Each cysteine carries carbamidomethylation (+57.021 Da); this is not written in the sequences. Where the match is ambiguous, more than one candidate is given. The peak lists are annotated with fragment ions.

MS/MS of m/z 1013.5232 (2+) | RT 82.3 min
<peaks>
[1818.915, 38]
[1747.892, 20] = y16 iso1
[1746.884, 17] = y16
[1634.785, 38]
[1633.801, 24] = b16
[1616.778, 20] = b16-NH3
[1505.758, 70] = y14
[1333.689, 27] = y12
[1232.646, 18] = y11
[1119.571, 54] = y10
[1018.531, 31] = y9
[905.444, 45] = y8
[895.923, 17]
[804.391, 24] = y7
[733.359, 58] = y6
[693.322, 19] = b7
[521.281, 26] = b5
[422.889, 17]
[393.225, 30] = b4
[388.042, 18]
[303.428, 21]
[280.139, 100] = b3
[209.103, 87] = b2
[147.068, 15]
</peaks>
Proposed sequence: AHALQGDTLTITAPNEFAR
ID confidence: 99%
PTMs: none; Chemical formula: C88H140N26O29; Precursor mass error: +1.9 ppm; Bond coverage: 12 of 18; Protein: Chromosomal replication initiator protein DnaA (dnaA, A0ABM5M3N5); Residues: 33-51

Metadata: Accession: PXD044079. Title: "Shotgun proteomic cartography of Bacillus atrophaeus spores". The origin of the sample is Bacillus atrophaeus ATCC 9372. Sample conditions: strain: ATCC 9372; material: spores; extract: SDS-PAGE single band, trypsin digest. Enzyme: trypsin. The measurements were made on Q Exactive HF.